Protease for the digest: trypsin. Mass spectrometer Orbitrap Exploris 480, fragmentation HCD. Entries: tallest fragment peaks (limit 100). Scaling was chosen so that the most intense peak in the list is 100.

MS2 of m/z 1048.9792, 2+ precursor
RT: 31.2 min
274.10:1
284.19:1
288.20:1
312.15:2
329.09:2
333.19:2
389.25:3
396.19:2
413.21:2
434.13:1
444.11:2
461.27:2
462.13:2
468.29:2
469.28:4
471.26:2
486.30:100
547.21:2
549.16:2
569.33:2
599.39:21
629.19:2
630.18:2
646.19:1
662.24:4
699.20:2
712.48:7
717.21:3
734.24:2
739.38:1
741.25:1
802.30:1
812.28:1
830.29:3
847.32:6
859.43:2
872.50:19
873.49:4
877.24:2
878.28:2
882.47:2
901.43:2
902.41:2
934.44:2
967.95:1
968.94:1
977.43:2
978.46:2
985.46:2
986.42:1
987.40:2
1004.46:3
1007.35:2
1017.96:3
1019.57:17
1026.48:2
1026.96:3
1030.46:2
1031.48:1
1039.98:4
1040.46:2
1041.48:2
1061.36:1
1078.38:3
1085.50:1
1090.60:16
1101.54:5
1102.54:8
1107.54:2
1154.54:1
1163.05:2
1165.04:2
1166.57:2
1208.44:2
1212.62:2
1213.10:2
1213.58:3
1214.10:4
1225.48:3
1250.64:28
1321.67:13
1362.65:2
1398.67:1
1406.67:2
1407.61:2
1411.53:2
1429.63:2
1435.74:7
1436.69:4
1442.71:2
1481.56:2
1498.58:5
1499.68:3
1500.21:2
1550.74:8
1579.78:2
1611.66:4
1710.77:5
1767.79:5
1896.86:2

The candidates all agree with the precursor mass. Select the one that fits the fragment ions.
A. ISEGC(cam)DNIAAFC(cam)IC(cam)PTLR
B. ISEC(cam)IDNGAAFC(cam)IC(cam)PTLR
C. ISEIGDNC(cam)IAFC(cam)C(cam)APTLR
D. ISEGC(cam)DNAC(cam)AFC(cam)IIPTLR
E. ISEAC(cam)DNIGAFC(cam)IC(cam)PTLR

Answer: D

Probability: 0.99
Fragment matches:
mz,ion
274.10,internal SEG
288.20,y2
312.15,b3-18
389.25,y3
434.13,internal SEGC(cam)
462.13,internal EGC(cam)D
468.29,y4-18
469.28,y4-17
486.30,y4
547.21,b5
599.39,y5
662.24,b6
712.48,y6
830.29,b8-17
847.32,b8
872.50,y7
1007.35,b9
1019.57,y8
1039.98,parent-18(2+)
1040.46,parent-17(2+)
1061.36,b10-17
1078.38,b10
1090.60,y9
1208.44,b11-17
1225.48,b11
1250.64,y10
1321.67,y11
1435.74,y12
1481.56,b13-17
1498.58,b13
1550.74,y13
1611.66,b14
1710.77,y14
1767.79,y15
1896.86,y16